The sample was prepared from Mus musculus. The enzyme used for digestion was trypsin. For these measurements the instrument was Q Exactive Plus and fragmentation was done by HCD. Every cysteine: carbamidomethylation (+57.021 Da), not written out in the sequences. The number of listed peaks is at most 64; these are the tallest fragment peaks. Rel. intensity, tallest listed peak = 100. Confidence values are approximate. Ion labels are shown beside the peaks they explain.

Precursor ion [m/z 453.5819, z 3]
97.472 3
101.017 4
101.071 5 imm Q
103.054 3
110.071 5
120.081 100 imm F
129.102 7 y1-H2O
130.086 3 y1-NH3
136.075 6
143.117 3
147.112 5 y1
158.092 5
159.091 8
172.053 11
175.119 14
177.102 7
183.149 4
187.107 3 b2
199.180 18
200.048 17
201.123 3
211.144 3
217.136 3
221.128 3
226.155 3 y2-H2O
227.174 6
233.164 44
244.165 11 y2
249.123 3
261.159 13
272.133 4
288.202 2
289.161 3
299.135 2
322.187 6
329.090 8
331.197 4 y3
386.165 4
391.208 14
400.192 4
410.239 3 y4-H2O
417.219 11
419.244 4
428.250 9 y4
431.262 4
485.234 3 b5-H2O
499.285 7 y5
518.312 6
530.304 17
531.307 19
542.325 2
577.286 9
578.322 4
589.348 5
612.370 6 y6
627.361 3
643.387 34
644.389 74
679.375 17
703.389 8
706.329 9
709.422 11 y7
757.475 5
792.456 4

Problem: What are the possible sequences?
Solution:
* VSSQTFPLAPSPK, 99%

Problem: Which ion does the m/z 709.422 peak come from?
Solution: Assignment for m/z 709.422: y7, i.e. the last 7 residues (PLAPSPK), charge 1+.

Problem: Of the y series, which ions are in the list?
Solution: y1, y2, y3, y4, y5, y6 and y7.

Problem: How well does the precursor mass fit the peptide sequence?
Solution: With a calculated m/z of 453.5820, the error comes to -0.2 ppm.